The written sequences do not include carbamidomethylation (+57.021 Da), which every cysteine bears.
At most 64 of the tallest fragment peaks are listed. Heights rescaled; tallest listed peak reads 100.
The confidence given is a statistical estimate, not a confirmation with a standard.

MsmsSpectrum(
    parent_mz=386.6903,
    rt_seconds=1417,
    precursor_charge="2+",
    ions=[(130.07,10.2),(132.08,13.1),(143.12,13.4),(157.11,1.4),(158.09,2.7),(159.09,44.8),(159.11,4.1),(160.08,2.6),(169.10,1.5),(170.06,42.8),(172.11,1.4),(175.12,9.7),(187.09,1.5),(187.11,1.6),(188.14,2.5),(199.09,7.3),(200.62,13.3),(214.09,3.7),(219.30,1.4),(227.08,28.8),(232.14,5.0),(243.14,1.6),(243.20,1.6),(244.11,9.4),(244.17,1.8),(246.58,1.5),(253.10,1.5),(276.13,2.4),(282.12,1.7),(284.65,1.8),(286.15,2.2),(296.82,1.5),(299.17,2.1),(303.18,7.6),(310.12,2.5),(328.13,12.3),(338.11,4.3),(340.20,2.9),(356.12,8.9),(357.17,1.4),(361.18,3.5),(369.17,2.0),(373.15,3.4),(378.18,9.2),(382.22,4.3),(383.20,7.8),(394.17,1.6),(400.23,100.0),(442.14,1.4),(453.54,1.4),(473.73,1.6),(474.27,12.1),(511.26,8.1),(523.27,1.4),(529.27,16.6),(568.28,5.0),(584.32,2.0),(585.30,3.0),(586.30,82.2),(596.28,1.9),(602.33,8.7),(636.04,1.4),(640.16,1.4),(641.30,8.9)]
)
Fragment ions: 157.11 (y1-H2O), 158.09 (y1-NH3), 159.09 (imm. W), 169.10 (int. PA), 175.12 (y1), 200.62 (y4(2+)), 232.14 (y2), 244.11 (b2), 284.65 (y6-H2O(2+)), 286.15 (y3-NH3), 303.18 (y3), 373.15 (b3), 378.18 (precursor-NH3(2+)), 382.22 (y4-H2O), 383.20 (y4-NH3), 400.23 (y4), 511.26 (y5-H2O), 529.27 (y5), 568.28 (y6-H2O), 586.30 (y6)
Peptide call: WGEPAGR
Match confidence: 99%
Modified residues: none
Matched intensity: 59%
Measured neutral mass: 771.366 Da
Stretches of unproven order: none

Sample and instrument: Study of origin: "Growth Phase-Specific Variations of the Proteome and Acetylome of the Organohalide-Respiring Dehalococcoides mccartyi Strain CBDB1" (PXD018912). Sampled organism(s): Dehalococcoides mccartyi CBDB1. The sample: strain: CBDB1; material: cells; medium: carbonate-buffered synthetic medium with acetate, hydrogen and 1,2,3-trichlorobenzene. Protein cleavage by trypsin.